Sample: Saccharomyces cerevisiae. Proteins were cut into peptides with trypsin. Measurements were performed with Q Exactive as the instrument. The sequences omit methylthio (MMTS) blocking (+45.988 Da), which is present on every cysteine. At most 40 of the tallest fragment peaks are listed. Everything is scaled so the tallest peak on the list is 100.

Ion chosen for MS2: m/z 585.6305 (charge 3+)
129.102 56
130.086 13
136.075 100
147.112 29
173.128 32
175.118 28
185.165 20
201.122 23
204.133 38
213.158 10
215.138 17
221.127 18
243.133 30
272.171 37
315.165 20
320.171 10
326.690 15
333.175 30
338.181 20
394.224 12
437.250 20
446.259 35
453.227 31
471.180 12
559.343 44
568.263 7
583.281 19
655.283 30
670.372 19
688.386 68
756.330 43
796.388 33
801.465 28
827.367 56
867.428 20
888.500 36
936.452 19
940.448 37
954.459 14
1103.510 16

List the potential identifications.
1) KATIHTYLATSDMFR, 0.90

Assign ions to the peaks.
136.08 imm(Y) | 175.12 y1 | 326.69 b6^2 | 453.23 y3 | 655.28 y5 | 756.33 y6 | 827.37 y7 | 940.45 y8 | 1103.51 y9